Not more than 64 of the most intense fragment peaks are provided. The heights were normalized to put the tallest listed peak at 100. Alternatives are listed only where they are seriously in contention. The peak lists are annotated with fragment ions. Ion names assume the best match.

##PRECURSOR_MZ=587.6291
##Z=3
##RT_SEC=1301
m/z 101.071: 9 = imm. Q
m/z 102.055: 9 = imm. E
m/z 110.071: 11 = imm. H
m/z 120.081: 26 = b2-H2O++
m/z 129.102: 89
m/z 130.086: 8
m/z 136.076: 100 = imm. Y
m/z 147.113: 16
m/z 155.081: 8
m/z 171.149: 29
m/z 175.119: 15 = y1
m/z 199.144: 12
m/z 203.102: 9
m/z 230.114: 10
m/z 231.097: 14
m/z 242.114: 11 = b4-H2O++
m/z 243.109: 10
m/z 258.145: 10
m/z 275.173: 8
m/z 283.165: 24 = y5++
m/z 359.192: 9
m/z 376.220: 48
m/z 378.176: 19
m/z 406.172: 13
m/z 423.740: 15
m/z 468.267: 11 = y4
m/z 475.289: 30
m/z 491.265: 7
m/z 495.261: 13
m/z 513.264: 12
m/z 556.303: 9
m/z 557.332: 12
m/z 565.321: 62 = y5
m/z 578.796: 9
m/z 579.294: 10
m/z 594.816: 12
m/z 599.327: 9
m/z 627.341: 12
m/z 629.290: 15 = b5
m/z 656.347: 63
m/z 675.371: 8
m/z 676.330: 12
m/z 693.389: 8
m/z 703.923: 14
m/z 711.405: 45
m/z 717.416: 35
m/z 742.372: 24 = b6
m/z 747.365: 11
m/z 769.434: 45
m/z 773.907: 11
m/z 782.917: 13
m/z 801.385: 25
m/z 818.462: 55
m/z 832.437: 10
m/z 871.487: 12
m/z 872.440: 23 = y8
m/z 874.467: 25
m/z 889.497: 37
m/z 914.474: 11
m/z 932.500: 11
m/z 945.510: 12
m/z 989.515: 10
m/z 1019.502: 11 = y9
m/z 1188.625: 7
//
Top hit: KQEDQIFGSYPGVHR (confidence 90%)
Calculated monoisotopic mass: 1759.8642 Da
Error: +0.7 ppm
Intensity explained: 27%
Cleavages seen: 6 of 14
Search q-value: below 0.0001
Protein match: Alpha-galactosidase (Amuc_1187, B2URC7)
Likely also present: VVKTEPGYATELVTQK/3 at m/z 588.33, with 147.113 y1; 199.144 b2; 275.173 y2; 376.220 y3; 475.289 y4; 557.332 b5; 711.405 b7; 717.416 y6; 818.462 y7; 874.467 b8; 889.497 y8; 945.510 b9

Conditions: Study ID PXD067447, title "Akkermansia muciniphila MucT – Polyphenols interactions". Source organism: Akkermansia muciniphila ATCC BAA-835. Experimental condition: strain: MucT (ATCC BAA-835); material: cells; medium: basal medium; treatment: vehicle control; time: 21 h. Digest: trypsin. Fragment spectra were generated by HCD and measured on Orbitrap Exploris 480.